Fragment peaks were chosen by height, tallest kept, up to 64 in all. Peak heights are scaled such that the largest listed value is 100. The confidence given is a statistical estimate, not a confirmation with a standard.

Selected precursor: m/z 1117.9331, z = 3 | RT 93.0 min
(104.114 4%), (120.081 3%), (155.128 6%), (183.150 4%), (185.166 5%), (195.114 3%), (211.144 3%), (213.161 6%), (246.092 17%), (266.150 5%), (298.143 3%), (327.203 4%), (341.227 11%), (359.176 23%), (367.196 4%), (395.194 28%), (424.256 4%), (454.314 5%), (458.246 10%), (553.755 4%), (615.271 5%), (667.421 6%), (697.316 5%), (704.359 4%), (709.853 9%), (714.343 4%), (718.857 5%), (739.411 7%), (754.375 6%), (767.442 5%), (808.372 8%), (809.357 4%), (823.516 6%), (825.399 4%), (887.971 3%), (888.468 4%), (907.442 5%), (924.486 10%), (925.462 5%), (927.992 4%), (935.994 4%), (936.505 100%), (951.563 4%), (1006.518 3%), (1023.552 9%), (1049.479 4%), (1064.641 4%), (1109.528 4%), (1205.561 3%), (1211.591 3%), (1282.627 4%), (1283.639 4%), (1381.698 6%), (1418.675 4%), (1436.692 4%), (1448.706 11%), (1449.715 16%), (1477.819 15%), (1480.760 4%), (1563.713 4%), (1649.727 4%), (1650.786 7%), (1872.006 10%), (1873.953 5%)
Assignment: MNIVPIVNTNDAVVPPAEPNSDLQGVNVISVK(+8)
Est. probability: 0.99
Molecular formula: C140[13C]6H243N37[15N]2O48S; Intensity explained: 65%; Backbone bonds with an ion: 17 of 31; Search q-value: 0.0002; Organism: Homo sapiens; Neutral mass: 3350.777 Da
Identified fragments: 155.128 -> y1, 341.227 -> y3, 454.314 -> y4, 667.421 -> y6, 823.516 -> y8, 951.563 -> y9, 1064.641 -> y10, 1477.819 -> y14, 739.411 -> y14²⁺, 887.971 -> y17²⁺, 1872.006 -> y18, 936.505 -> y18²⁺, 246.092 -> b2, 359.176 -> b3, 458.246 -> b4, 767.442 -> b7, 1211.591 -> b11, 1282.627 -> b12, 1381.698 -> b13, 1480.760 -> b14, 927.992 -> y18-NH3²⁺, 183.150 -> int. PI-CO, 185.166 -> int. IV-CO, 195.114 -> int. PP, 211.144 -> int. PI, 213.161 -> int. IV, 266.150 -> int. PPA, 327.203 -> int. NIV, 395.194 -> int. PPAE, 424.256 -> int. NIVP, 888.468 -> y17²⁺ isotope, 1283.639 -> b12 isotope

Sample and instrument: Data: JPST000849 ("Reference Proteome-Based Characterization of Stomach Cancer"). Material from Homo sapiens was analysed. Recorded for this sample: strain: SNU-16; material: cells; health: stomach cancer; fraction: fraction 6. Digest: trypsin. Fragmentation: HCD; instrument: Q Exactive.